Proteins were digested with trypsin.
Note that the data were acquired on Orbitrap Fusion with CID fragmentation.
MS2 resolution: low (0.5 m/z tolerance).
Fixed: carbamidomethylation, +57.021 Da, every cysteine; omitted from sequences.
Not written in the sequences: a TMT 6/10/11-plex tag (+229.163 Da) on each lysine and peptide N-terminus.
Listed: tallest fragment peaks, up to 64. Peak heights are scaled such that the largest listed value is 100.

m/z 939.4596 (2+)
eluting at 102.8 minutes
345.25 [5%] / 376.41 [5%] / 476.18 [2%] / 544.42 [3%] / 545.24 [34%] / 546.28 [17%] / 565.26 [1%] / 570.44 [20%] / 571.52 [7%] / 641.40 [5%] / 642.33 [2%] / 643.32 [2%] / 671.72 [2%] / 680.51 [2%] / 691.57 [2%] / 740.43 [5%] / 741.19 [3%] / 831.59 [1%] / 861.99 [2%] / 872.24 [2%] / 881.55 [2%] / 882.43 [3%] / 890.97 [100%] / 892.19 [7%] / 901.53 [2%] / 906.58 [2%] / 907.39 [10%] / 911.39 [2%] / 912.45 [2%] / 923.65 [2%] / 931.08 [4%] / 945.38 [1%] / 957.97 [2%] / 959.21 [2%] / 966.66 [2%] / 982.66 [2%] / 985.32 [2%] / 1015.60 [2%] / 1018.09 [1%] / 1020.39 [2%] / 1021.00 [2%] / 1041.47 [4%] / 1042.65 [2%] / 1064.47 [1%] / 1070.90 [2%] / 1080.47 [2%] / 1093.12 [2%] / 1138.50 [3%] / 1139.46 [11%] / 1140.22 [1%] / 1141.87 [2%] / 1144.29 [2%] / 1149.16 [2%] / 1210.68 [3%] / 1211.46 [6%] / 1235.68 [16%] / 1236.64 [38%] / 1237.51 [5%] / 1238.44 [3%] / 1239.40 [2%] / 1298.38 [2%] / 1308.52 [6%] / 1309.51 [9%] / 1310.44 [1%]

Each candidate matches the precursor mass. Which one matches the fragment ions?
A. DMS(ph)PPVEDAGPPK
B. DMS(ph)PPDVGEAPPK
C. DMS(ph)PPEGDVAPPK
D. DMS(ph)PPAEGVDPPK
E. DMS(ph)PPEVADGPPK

Option: C; peptide: DMS(ph)PPEGDVAPPK. A count of matched b and y ions gives 10 for A, 12 for B, 14 for C, 10 for D and 12 for E.

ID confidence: 0.99
Ion assignments: {"y1": 376.41, "y3": 570.44, "y4": 641.40, "y8": 1041.47, "y10": 1235.68, "b1": 345.25, "b2": 476.18, "b10": 1308.52, "b3-98": 545.24, "b4-98": 642.33, "b9-98": 1139.46, "b10-98": 1210.68, "prec-98^2": 890.97, "y3 13C": 571.52, "y8 13C": 1042.65}